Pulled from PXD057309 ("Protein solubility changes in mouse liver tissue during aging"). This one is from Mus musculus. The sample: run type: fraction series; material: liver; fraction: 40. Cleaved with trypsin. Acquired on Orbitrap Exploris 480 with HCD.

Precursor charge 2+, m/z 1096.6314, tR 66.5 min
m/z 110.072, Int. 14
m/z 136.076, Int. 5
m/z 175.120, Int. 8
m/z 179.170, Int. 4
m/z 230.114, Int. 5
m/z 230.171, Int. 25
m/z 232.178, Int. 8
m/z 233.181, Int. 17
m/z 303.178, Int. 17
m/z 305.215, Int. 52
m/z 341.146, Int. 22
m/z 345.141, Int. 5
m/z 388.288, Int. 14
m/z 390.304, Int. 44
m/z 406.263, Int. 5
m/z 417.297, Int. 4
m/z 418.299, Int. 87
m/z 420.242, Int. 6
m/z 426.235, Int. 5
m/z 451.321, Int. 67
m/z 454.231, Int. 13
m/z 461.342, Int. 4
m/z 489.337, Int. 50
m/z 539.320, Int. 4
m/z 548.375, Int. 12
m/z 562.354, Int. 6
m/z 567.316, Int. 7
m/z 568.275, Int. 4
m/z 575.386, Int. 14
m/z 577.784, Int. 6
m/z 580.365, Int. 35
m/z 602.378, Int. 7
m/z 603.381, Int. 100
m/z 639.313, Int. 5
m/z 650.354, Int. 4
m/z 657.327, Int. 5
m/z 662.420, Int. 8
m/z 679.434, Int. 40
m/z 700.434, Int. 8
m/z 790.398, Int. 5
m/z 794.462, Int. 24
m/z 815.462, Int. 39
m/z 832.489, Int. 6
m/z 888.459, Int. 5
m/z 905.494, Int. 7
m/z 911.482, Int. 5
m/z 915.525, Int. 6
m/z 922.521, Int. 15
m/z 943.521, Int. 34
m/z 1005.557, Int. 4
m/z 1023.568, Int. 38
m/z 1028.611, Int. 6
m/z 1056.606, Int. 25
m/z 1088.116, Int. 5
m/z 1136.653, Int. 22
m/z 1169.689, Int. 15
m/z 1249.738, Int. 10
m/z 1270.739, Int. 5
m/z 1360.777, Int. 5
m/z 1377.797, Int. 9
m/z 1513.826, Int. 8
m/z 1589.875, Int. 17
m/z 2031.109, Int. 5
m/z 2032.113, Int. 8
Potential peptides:
1. [TMTpro]-IANPDQLLTQDVEK[TMTpro] (almost certain)
Molecular formula: C84[13C]14H164N20[15N]4O31; Calculated monoisotopic mass: 2191.2345 Da; Explained intensity: 79%; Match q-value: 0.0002; Protein's organism: Mus musculus; Observed mass: 2191.248 Da
Peak assignments: 451.321 [y1] | 580.365 [y2] | 679.434 [y3] | 794.462 [y4] | 922.521 [y5] | 1023.568 [y6] | 1136.653 [y7] | 1249.738 [y8] | 1377.797 [y9] | 1589.875 [y11] | 418.299 [b1] | 489.337 [b2] | 603.381 [b3] | 700.434 [b4] | 815.462 [b5] | 943.521 [b6] | 1056.606 [b7] | 1169.689 [b8] | 1270.739 [b9] | 1513.826 [b11] | 562.354 [y2-H2O] | 905.494 [y5-NH3] | 1005.557 [y6-H2O] | 1360.777 [y9-NH3] | 390.304 [a1] | 461.342 [a2] | 575.386 [a3] | 915.525 [a6] | 1028.611 [a7] | 1088.116 [precursor-NH3++] | 230.114 [int. TQ] | 341.146 [int. PDQ] | 345.141 [int. TQD] | 454.231 [int. PDQL] | 567.316 [int. PDQLL] | 305.215 [intact tag]